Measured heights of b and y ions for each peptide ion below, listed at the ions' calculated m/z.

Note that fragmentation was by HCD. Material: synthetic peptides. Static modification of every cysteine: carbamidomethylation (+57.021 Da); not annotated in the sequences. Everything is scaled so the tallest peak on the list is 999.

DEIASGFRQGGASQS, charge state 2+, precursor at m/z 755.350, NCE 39
106.050 30 y1
234.108 40 y2
245.077 999 b2
321.140 10 y3
358.161 190 b3
429.198 40 b4
790.380 50 y8
876.421 30 b8
937.449 50 y9
994.470 130 y10
1081.502 210 y11
1118.522 20 b11
1152.539 170 y12
1189.560 10 b12
1265.623 20 y13

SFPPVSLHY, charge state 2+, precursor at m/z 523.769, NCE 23
235.108 50 b2
406.719 999 y7²⁺
715.377 50 y6
812.430 170 y7

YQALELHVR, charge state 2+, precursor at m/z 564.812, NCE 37
175.119 200 y1
274.187 80 y2
292.129 430 b2
363.166 170 b3
383.732 20 y6²⁺
411.246 160 y3
419.251 10 y7²⁺
524.330 300 y4
653.373 320 y5
766.457 340 y6
837.494 999 y7
965.553 70 y8

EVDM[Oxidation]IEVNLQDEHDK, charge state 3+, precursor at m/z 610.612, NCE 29
147.113 659 y1
229.118 350 b2
262.140 110 y2
399.199 340 y3
442.709 150 y7²⁺
499.731 450 y8²⁺
528.241 180 y4
549.265 330 y9²⁺
613.786 669 y10²⁺
643.268 839 y5
670.328 529 y11²⁺
733.307 110 b6
743.846 160 y12²⁺
771.327 999 y6
801.359 659 y13²⁺
884.411 450 y7
998.454 839 y8
1097.522 440 y9
1226.565 320 y10

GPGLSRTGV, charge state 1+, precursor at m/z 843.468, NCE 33
155.081 192 b2
212.103 461 b3
276.155 307 y3
325.187 346 b4
412.219 154 b5
519.289 307 y5
568.320 999 b6
669.368 154 b7
689.394 192 y7
726.389 307 b8

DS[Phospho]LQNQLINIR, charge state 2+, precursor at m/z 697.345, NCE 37
175.119 270 y1
283.033 30 b2
288.203 140 y2
402.246 559 y3
515.330 539 y4
628.414 549 y5
756.473 380 y6
870.516 999 y7
998.574 450 y8
1111.658 20 y9